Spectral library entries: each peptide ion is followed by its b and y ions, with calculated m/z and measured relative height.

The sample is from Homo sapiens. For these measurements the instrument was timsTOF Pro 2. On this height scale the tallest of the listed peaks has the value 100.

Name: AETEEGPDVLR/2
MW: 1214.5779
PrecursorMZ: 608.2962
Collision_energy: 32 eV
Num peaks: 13
302.135 16 b3
387.271 56 y3
431.177 14 b4
502.298 11 y4
560.220 16 b5
599.351 32 y5
617.241 44 b6
656.373 100 y6
714.294 23 b7
785.415 39 y7
914.458 15 y8
1015.505 16 y9
1041.474 10 b10

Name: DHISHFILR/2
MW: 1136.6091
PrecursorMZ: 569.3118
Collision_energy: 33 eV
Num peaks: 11
253.093 100 b2
366.177 55 b3
401.287 63 y3
453.209 67 b4
548.355 41 y4
590.268 30 b5
685.414 19 y5
737.337 39 b6
772.446 87 y6
850.421 19 b7
885.531 61 y7

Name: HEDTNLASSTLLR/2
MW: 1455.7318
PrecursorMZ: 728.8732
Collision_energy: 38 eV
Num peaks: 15
267.109 55 b2
382.136 55 b3
401.287 100 y3
597.226 77 b5
676.399 66 y6
710.310 5 b6
747.436 63 y7
781.348 15 b7
860.520 90 y8
868.380 48 b8
955.412 48 b9
974.563 35 y9
1075.611 42 y10
1190.638 58 y11
1319.680 49 y12

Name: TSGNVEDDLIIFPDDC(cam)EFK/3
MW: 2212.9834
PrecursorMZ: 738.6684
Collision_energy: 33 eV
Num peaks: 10
423.224 68 y3
455.684 85 y7^2
529.218 100 y8^2
698.281 62 y5
813.308 17 y6
818.316 46 b8
910.361 67 y7
931.400 13 b9
1044.484 41 b10
1057.430 26 y8

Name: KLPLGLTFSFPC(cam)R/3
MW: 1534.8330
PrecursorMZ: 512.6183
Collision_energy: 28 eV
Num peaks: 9
311.718 52 b6^2
335.150 47 y2
432.202 100 y3
579.271 49 y4
622.429 79 b6
666.303 98 y5
723.476 41 b7
813.371 83 y6
1104.645 26 b10

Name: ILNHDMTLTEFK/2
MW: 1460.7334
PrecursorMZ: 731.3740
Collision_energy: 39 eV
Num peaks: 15
341.218 47 b3
478.277 74 b4
524.271 43 y4
593.304 90 b5
637.356 52 y5
724.345 59 b6
738.403 47 y6
825.392 55 b7
869.444 31 y7
938.476 100 b8
984.471 42 y8
1039.524 40 b9
1121.530 73 y9
1168.567 82 b10
1235.573 24 y10

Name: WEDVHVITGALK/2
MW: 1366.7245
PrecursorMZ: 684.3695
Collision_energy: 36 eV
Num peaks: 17
316.129 54 b2
331.234 40 y3
388.255 41 y4
431.156 40 b3
489.303 56 y5
530.225 48 b4
602.387 75 y6
667.283 5 b5
701.456 85 y7
766.352 100 b6
838.515 47 y8
879.436 69 b7
937.583 16 y9
1037.505 26 b9
1052.610 59 y10
1108.542 5 b10
1181.652 32 y11

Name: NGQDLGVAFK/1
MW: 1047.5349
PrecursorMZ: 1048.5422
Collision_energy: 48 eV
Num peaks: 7
365.218 22 y3
521.308 63 y5
585.263 63 b6
634.392 93 y6
684.331 99 b7
749.419 87 y7
755.368 100 b8

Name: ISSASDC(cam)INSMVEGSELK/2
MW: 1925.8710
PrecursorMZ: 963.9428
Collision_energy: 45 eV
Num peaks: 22
201.123 100 b2
260.197 41 y2
359.193 58 b4
446.225 54 b5
476.271 73 y4
533.293 83 y5
561.251 66 b6
662.336 71 y6
721.282 30 b7
761.404 64 y7
834.366 71 b8
892.444 49 y8
948.409 48 b9
979.477 88 y9
1035.441 28 b10
1093.519 68 y10
1166.482 55 b11
1206.604 33 y11
1265.550 48 b12
1366.634 24 y12
1481.661 81 y13
1568.693 28 y14